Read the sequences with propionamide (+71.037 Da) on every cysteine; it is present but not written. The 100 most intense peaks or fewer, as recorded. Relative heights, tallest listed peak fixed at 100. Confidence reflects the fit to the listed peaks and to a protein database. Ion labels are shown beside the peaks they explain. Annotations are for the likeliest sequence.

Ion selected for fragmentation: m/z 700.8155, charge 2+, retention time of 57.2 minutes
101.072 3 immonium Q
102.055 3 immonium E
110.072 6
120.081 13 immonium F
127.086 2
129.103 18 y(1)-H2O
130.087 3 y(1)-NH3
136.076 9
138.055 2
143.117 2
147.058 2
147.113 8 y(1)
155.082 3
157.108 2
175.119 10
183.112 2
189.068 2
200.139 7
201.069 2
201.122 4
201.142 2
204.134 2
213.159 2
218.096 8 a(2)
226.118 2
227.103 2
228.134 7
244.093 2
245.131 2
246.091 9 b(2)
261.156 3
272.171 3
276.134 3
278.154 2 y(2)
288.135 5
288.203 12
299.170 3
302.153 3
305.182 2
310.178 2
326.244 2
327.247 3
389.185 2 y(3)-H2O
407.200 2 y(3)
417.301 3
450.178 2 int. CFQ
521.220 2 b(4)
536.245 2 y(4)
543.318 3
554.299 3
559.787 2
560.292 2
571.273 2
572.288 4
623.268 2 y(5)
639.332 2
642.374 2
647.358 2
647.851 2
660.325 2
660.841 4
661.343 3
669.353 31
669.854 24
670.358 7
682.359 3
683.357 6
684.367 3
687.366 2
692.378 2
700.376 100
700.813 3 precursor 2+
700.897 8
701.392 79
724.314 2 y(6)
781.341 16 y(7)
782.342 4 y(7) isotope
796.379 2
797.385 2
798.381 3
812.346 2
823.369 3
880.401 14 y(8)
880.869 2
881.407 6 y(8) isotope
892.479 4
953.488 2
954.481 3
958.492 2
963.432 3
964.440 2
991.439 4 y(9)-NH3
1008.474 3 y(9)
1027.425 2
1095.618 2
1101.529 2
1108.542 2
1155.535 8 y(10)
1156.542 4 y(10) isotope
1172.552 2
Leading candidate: ACFQVGTSEEMK
Estimated confidence: 0.99
Alternatives: none in contention
Modifications: only the fixed ones | Precursor error: +3.8 ppm | Intensity explained: 24% | Species: Homo sapiens | Precursor neutral mass: 1399.616 Da

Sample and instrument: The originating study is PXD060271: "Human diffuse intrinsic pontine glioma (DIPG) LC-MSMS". This one is from Homo sapiens. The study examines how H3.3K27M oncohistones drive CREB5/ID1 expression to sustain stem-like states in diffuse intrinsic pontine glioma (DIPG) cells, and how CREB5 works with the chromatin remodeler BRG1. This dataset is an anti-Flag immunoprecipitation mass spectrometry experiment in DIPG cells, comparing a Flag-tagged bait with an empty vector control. The peptides come from proteins digested with trypsin. Instrument: Q Exactive HF, HCD.